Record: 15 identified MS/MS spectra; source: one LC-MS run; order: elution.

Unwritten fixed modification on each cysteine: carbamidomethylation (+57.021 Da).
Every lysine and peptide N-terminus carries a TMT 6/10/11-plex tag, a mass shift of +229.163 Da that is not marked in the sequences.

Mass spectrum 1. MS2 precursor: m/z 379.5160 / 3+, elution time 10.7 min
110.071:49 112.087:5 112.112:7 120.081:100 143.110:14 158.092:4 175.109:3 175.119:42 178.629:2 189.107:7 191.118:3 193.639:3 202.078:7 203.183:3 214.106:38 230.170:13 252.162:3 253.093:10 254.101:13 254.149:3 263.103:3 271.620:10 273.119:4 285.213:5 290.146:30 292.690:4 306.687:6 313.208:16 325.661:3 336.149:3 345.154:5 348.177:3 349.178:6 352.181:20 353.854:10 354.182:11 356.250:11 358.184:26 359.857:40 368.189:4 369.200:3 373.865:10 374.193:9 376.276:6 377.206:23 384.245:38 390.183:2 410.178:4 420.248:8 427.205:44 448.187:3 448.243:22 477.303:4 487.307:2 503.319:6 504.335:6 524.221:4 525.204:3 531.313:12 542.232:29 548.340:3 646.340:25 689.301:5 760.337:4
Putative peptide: M[Oxidation]AFDHDR, 99%
Calculated mass: 1135.5283 Da
Annotation: 110.07 (Imm-H); 112.09 (Imm-R-17); 120.08 (Imm-F); 158.09 (y1-17); 175.12 (y1); 214.11 (y3(2+)); 230.17 (cleaved tag); 253.09 (internal DH); 263.10 (y4-17(2+)); 271.62 (y4(2+)); 273.12 (y2-17); 290.15 (y2); 336.15 (y5-18(2+)); 345.15 (y5(2+)); 358.18 (precursor-64(3+)); 377.21 (b1); 384.25 (b2-64); 410.18 (y3-17); 420.25 (a2); 427.21 (y3); 448.24 (b2); 524.22 (y4-18); 525.20 (y4-17); 531.31 (b3-64); 542.23 (y4); 646.34 (b4-64); 689.30 (y5); 760.34 (y6)

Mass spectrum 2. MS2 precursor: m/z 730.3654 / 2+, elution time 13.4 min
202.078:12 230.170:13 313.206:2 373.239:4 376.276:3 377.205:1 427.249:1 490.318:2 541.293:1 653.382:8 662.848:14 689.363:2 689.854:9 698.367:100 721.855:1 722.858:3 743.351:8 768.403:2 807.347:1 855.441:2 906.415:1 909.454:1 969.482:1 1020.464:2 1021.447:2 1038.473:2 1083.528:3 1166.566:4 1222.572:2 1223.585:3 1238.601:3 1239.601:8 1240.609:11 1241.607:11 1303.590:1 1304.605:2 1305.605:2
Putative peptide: M[Oxidation]NNSDYNK, 90%
Calculated mass: 1458.7179 Da
Annotation: 230.17 (cleaved tag); 376.28 (y1); 377.21 (b1); 427.25 (b2-64); 490.32 (y2); 541.29 (b3-64); 653.38 (y3); 698.37 (precursor-64(2+)); 721.86 (precursor-17(2+)); 743.35 (b5-64); 768.40 (y4); 807.35 (b5); 855.44 (y5); 906.42 (b6-64); 969.48 (y6); 1020.46 (b7-64); 1083.53 (y7)

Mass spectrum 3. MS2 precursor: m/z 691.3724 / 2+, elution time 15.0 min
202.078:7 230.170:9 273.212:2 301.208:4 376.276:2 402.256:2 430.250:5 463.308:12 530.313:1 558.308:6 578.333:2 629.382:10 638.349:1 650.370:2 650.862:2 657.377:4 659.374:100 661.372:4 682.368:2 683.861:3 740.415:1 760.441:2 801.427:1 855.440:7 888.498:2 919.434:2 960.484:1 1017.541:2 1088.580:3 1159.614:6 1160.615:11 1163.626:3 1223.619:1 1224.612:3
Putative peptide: AEQVM[Oxidation]DSK, 99%
Calculated mass: 1380.7325 Da
Annotation: 230.17 (cleaved tag); 273.21 (a1); 301.21 (b1); 376.28 (y1); 402.26 (a2); 430.25 (b2); 463.31 (y2); 530.31 (a3); 558.31 (b3); 578.33 (y3); 629.38 (a4); 657.38 (b4); 659.37 (precursor-64(2+)); 661.37 (y4-64); 682.37 (precursor-18(2+)); 740.42 (b5-64); 760.44 (y5-64); 855.44 (b6-64); 888.50 (y6-64); 919.43 (b6); 1017.54 (y7-64)

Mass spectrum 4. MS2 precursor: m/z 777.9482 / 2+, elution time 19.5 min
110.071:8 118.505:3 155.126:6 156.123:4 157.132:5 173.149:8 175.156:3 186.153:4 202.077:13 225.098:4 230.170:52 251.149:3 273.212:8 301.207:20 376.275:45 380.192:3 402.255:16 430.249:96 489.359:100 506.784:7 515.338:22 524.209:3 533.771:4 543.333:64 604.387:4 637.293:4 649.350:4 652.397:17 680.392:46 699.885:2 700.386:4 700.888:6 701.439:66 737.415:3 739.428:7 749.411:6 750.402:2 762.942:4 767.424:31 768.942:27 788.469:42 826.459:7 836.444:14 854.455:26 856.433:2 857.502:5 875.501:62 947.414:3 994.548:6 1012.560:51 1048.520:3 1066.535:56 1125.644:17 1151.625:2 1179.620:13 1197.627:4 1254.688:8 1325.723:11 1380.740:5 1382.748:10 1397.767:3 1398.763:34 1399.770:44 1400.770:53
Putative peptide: AEIHSSPDIK, 99%
Calculated mass: 1553.8819 Da
Annotation: 110.07 (Imm-H); 225.10 (internal HS); 230.17 (cleaved tag); 251.15 (internal IH); 273.21 (a1); 301.21 (b1); 376.28 (y1); 380.19 (internal EIH); 402.26 (a2); 430.25 (b2); 489.36 (y2); 506.78 (y7(2+)); 515.34 (a3); 533.77 (b8(2+)); 543.33 (b3); 604.39 (y3); 652.40 (a4); 680.39 (b4); 701.44 (y4); 739.43 (a5); 749.41 (b5-18); 767.42 (b5); 768.94 (precursor-18(2+)); 788.47 (y5); 826.46 (a6); 836.44 (b6-18); 854.46 (b6); 875.50 (y6); 994.55 (y7-18); 1012.56 (y7); 1048.52 (b8-18); 1066.54 (b8); 1125.64 (y8); 1151.63 (a9); 1179.62 (b9); 1254.69 (y9)

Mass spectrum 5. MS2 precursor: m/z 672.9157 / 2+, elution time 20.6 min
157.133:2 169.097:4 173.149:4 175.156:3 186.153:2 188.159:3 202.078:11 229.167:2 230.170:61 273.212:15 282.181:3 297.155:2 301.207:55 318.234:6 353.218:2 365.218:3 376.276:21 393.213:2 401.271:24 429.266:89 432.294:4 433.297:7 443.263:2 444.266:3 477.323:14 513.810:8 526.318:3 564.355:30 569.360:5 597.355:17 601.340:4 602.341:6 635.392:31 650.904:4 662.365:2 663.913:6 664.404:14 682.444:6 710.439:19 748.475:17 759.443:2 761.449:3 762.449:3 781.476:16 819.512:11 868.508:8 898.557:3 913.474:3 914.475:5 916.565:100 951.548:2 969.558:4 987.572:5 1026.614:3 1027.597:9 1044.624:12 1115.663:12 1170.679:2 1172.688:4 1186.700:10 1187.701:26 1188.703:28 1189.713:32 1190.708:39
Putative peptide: AQPALASTK, 99%
Calculated mass: 1343.8178 Da
Annotation: 169.10 (internal PA); 230.17 (cleaved tag); 273.21 (a1); 282.18 (internal PAL); 297.16 (internal QPA); 301.21 (b1); 353.22 (internal PALA); 376.28 (y1); 401.27 (a2); 429.27 (b2); 477.32 (y2); 513.81 (y8-18(2+)); 526.32 (b3); 564.36 (y3); 569.36 (a4); 597.36 (b4); 635.39 (y4); 663.91 (precursor-18(2+)); 664.40 (precursor-17(2+)); 682.44 (a5); 710.44 (b5); 748.48 (y5); 781.48 (b6); 819.51 (y6); 868.51 (b7); 898.56 (y7-18); 916.57 (y7); 951.55 (b8-18); 969.56 (b8); 1026.61 (y8-18); 1027.60 (y8-17); 1044.62 (y8)

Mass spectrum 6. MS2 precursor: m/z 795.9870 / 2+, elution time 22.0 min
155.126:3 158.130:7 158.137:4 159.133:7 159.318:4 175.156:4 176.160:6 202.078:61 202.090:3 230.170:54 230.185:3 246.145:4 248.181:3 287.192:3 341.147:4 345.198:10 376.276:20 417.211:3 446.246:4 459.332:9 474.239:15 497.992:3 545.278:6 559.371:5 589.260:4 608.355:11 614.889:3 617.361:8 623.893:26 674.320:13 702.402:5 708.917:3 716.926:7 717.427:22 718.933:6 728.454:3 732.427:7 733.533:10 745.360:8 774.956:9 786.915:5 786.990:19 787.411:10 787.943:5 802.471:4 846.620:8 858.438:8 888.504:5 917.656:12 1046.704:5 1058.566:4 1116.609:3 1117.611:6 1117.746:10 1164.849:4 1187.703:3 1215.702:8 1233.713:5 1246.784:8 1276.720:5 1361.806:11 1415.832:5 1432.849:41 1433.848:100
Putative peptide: DEAEALKK, 99%
Calculated mass: 1589.9597 Da
Annotation: 230.17 (cleaved tag); 345.20 (b1); 376.28 (y1); 446.25 (a2); 459.33 (y4(2+)); 474.24 (b2); 545.28 (b3); 559.37 (y6(2+)); 608.36 (b7(2+)); 614.89 (y7-18(2+)); 623.89 (y7(2+)); 674.32 (b4); 733.53 (y2); 745.36 (b5); 786.99 (precursor-18(2+)); 846.62 (y3); 858.44 (b6); 917.66 (y4); 1046.70 (y5); 1117.75 (y6); 1187.70 (a7); 1215.70 (b7); 1246.78 (y7)

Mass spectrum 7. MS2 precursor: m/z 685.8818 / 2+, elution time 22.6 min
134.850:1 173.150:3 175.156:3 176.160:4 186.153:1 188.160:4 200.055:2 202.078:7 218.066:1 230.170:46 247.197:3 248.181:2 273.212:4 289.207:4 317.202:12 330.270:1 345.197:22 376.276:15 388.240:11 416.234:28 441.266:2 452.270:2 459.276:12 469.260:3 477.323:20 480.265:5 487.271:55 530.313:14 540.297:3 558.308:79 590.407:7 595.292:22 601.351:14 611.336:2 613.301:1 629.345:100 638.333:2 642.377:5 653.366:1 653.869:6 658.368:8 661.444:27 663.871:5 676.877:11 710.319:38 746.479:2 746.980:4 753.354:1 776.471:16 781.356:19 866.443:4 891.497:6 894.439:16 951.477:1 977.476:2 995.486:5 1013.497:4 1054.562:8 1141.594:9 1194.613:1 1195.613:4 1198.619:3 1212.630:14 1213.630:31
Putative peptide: SYDDAITK, 99%
Calculated mass: 1369.7495 Da
Annotation: 230.17 (cleaved tag); 289.21 (a1); 317.20 (b1); 376.28 (y1); 452.27 (a2); 477.32 (y2); 480.27 (b2); 590.41 (y3); 595.29 (b3); 661.44 (y4); 676.88 (precursor-18(2+)); 710.32 (b4); 776.47 (y5); 781.36 (b5); 866.44 (a6); 891.50 (y6); 894.44 (b6); 977.48 (b7-18); 995.49 (b7); 1054.56 (y7)

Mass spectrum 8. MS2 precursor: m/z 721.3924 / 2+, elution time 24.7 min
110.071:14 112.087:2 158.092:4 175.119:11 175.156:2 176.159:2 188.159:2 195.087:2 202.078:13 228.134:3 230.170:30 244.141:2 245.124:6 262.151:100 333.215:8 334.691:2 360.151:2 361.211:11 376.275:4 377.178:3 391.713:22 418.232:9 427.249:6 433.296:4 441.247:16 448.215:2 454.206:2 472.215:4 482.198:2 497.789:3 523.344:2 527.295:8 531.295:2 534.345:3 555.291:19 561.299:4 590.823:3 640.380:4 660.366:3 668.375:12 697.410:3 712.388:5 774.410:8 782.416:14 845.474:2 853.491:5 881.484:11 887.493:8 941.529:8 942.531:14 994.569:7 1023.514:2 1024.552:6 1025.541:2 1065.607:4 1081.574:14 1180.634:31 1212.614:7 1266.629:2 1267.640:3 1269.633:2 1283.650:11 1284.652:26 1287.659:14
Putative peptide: MGHINVLADSR, 99%
Calculated mass: 1440.7710 Da
Annotation: 110.07 (Imm-H); 112.09 (Imm-R-17); 158.09 (y1-17); 175.12 (y1); 195.09 (internal GH); 228.13 (internal IN); 230.17 (cleaved tag); 244.14 (y2-18); 245.12 (y2-17); 262.15 (y2); 333.22 (a1); 360.15 (y3-17); 361.21 (b1); 377.18 (y3); 391.71 (b5(2+)); 418.23 (b2); 441.25 (b6(2+)); 448.22 (y4); 497.79 (b7(2+)); 527.30 (a3); 555.29 (b3); 561.30 (y5); 590.82 (b9(2+)); 640.38 (a4); 660.37 (y6); 668.38 (b4); 712.39 (precursor-18(2+)); 774.41 (y7); 782.42 (b5); 853.49 (a6); 881.48 (b6); 887.49 (y8); 994.57 (b7); 1024.55 (y9); 1065.61 (b8); 1081.57 (y10); 1180.63 (b9)

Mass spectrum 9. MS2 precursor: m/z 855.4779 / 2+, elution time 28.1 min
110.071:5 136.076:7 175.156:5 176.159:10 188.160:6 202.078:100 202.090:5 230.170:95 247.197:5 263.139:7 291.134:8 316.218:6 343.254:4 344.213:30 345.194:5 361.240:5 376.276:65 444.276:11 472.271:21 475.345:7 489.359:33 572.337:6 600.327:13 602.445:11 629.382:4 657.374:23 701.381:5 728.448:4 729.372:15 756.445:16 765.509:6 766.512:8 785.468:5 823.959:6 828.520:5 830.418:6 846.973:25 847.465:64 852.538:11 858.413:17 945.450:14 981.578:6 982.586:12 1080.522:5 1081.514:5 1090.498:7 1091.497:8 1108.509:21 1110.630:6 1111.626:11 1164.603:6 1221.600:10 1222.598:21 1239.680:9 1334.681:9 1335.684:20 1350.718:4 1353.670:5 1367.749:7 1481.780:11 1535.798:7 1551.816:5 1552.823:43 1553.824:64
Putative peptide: NQQEESYILK, 99%
Calculated mass: 1708.9401 Da
Annotation: 136.08 (Imm-Y); 230.17 (cleaved tag); 316.22 (a1); 344.21 (b1); 376.28 (y1); 444.28 (a2); 472.27 (b2); 489.36 (y2); 572.34 (a3); 600.33 (b3); 602.45 (y3); 701.38 (a4); 729.37 (b4); 765.51 (y4); 830.42 (a5); 846.97 (precursor-17(2+)); 852.54 (y5); 858.41 (b5); 945.45 (b6); 981.58 (y6); 1080.52 (a7); 1090.50 (b7-18); 1091.50 (b7-17); 1108.51 (b7); 1110.63 (y7); 1221.60 (b8); 1334.68 (b9)

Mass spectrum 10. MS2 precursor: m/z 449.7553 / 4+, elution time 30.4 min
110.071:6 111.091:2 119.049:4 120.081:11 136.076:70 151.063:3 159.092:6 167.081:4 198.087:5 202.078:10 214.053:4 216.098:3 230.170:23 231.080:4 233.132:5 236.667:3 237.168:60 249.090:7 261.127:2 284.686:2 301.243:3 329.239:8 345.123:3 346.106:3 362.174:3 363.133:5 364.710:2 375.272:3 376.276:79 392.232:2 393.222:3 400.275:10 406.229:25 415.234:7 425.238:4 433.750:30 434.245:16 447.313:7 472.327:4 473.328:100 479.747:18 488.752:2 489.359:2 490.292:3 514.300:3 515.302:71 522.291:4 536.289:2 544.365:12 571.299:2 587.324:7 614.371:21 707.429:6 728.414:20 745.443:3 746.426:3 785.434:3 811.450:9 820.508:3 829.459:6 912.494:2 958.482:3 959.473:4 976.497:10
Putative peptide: VADVNTM[Oxidation]IYAPK, 99%
Calculated mass: 1794.9956 Da
Annotation: 136.08 (Imm-Y); 198.09 (internal NT-18); 216.10 (internal NT); 230.17 (cleaved tag); 231.08 (internal TM[Oxidation]-18); 233.13 (internal M[Oxidation]I-28); 237.17 (y2(2+)); 249.09 (internal TM[Oxidation]); 261.13 (internal M[Oxidation]I); 301.24 (a1); 329.24 (b1); 345.12 (internal NTM[Oxidation]-18); 362.17 (internal TM[Oxidation]I); 363.13 (internal NTM[Oxidation]); 376.28 (y1); 400.28 (b2); 473.33 (y2); 515.30 (b3); 544.37 (y3); 614.37 (b4); 707.43 (y4); 728.41 (b5); 811.45 (b6-18); 820.51 (y5); 829.46 (b6); 912.49 (b7-64); 958.48 (b7-18); 959.47 (b7-17); 976.50 (b7)

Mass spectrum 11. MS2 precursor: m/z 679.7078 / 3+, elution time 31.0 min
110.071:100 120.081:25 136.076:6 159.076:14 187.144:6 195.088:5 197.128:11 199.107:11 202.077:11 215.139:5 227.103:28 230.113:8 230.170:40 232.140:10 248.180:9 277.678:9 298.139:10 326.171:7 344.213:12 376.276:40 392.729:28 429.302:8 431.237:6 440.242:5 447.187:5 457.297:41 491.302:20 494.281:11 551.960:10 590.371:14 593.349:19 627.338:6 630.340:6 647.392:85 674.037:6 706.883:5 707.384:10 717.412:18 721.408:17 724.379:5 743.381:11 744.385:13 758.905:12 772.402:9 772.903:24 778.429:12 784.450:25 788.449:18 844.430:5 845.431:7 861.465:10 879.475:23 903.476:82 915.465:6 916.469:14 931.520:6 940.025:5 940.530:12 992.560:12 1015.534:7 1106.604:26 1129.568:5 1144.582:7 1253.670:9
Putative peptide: YTVQGTLNFHGVDK, 99%
Calculated mass: 2036.1097 Da
Annotation: 110.07 (Imm-H); 120.08 (Imm-F); 136.08 (Imm-Y); 159.08 (internal GT); 187.14 (internal TL-28); 195.09 (internal HG); 197.13 (internal TL-18); 215.14 (internal TL); 230.17 (cleaved tag); 376.28 (y1); 392.73 (y5(2+)); 491.30 (y2); 494.28 (b2); 590.37 (y3); 593.35 (b3); 647.39 (y4); 674.04 (precursor-17(3+)); 721.41 (b4); 724.38 (b11(2+)); 778.43 (b5); 784.45 (y5); 861.47 (b6-18); 879.48 (b6); 931.52 (y6); 992.56 (b7); 1106.60 (b8); 1253.67 (b9)

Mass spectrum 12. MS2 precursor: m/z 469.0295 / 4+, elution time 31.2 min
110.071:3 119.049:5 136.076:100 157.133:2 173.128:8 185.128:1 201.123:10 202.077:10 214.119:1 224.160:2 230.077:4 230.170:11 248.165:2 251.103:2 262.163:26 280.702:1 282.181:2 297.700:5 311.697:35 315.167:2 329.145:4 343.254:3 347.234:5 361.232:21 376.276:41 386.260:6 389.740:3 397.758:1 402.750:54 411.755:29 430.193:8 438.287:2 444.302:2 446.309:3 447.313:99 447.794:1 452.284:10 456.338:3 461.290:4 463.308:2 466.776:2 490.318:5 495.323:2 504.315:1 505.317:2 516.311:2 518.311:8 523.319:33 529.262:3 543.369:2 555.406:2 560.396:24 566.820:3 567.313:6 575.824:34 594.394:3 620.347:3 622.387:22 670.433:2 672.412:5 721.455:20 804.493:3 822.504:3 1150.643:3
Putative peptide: GVHVVTVNDYLAK, 99%
Calculated mass: 1872.0875 Da
Annotation: 110.07 (Imm-H); 136.08 (Imm-Y); 157.13 (internal LA-28); 173.13 (internal VT-28); 185.13 (internal LA); 201.12 (internal VT); 214.12 (internal VN); 224.16 (y2(2+)); 230.08 (internal ND); 230.17 (cleaved tag); 262.16 (b3(2+)); 280.70 (y3(2+)); 311.70 (b4(2+)); 315.17 (internal TVN); 329.15 (internal VND); 361.23 (b5(2+)); 376.28 (y1); 386.26 (b2); 402.75 (b6-18(2+)); 411.76 (b6(2+)); 430.19 (internal TVND); 447.31 (y2); 452.28 (b7-18(2+)); 461.29 (b7(2+)); 495.32 (a3); 518.31 (b8(2+)); 523.32 (b3); 543.37 (y3-17); 560.40 (y3); 566.82 (b9-18(2+)); 567.31 (b9-17(2+)); 575.82 (b9(2+)); 594.39 (a4); 622.39 (b4); 721.46 (b5); 804.49 (b6-18); 822.50 (b6); 1150.64 (b9)

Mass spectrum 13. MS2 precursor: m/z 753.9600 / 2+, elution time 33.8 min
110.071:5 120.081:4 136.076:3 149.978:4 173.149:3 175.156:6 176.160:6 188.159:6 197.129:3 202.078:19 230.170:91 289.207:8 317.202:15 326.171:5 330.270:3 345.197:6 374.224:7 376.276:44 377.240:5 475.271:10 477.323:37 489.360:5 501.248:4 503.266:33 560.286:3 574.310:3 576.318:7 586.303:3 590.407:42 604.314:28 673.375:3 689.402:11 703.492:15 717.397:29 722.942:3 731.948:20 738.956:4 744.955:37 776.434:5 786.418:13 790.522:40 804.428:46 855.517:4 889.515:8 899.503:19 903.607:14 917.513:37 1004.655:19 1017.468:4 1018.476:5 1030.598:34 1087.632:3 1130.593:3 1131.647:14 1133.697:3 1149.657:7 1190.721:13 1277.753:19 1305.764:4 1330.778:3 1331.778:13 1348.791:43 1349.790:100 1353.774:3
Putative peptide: SGETLSILTK, 99%
Calculated mass: 1505.9071 Da
Annotation: 230.17 (cleaved tag); 289.21 (a1); 317.20 (b1); 374.22 (b2); 376.28 (y1); 475.27 (a3); 477.32 (y2); 503.27 (b3); 576.32 (a4); 586.30 (b4-18); 590.41 (y3); 604.31 (b4); 689.40 (a5); 703.49 (y4); 717.40 (b5); 744.96 (precursor-18(2+)); 776.43 (a6); 786.42 (b6-18); 790.52 (y5); 804.43 (b6); 889.52 (a7); 899.50 (b7-18); 903.61 (y6); 917.51 (b7); 1004.66 (y7); 1030.60 (b8); 1131.65 (b9); 1133.70 (y8); 1190.72 (y9)

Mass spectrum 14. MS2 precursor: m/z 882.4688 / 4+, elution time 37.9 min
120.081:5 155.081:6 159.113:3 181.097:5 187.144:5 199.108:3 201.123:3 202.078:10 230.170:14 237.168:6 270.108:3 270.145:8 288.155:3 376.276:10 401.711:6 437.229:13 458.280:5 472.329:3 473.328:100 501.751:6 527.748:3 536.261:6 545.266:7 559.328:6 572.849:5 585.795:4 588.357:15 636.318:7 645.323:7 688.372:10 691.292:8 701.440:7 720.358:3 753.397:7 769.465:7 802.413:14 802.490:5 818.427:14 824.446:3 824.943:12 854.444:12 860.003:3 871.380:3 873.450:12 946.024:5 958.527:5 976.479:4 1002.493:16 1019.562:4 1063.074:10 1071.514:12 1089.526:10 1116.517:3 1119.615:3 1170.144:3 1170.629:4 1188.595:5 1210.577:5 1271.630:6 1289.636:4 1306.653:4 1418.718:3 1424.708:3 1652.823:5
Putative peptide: EVTENAESVTISFGDKETTDLTIDPK, 99%
Calculated mass: 3525.8546 Da
Annotation: 120.08 (Imm-F); 201.12 (internal VT); 230.17 (cleaved tag); 237.17 (y2(2+)); 270.15 (internal SVT-18); 288.16 (internal SVT); 376.28 (y1); 458.28 (b2); 473.33 (y2); 559.33 (b3); 588.36 (y3); 688.37 (b4); 701.44 (y4); 802.41 (b5); 802.49 (y5); 860.00 (y11(2+)); 873.45 (b6); 946.02 (y13(2+)); 1002.49 (b7); 1019.56 (y14(2+)); 1063.07 (y15(2+)); 1071.51 (b8-18); 1089.53 (b8); 1119.62 (y16(2+)); 1170.14 (y17(2+)); 1188.60 (b9); 1271.63 (b10-18); 1289.64 (b10); 1306.65 (b20(2+))

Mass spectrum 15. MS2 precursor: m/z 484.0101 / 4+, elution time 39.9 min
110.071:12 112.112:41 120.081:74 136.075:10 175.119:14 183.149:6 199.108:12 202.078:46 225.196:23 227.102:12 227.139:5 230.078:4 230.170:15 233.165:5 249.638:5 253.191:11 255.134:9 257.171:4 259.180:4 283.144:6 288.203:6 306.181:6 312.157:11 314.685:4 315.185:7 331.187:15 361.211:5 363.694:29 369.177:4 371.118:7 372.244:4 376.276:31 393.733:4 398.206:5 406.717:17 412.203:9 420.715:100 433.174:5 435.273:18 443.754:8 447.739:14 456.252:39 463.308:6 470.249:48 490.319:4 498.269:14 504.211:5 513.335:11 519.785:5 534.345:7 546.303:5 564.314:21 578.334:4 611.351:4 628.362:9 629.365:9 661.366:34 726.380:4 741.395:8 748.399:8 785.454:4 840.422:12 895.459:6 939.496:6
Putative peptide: MHLDNVVFSPEFLR, 99%
Calculated mass: 1932.0130 Da
Annotation: 110.07 (Imm-H); 120.08 (Imm-F); 175.12 (y1); 199.11 (internal PE-28); 227.10 (internal PE); 230.08 (internal DN); 230.17 (cleaved tag); 249.64 (b2(2+)); 288.20 (y2); 306.18 (b3(2+)); 331.19 (y5(2+)); 361.21 (b1); 363.69 (b4(2+)); 412.20 (b5-17(2+)); 420.72 (b5(2+)); 435.27 (y3); 470.25 (b6(2+)); 498.27 (b2); 519.79 (b7(2+)); 546.30 (y4-18); 564.31 (y4); 611.35 (b3); 661.37 (y5); 726.38 (b4); 748.40 (y6); 840.42 (b5); 895.46 (y7); 939.50 (b6)

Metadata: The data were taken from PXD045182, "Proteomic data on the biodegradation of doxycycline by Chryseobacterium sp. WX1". Sample origin: Chryseobacterium sp. P567. The sample: strain: WX1; material: cells; time: 24 h; medium: doxycycline degradation medium. Enzyme: trypsin. Fragmentation by HCD; spectra measured on Orbitrap Exploris 480.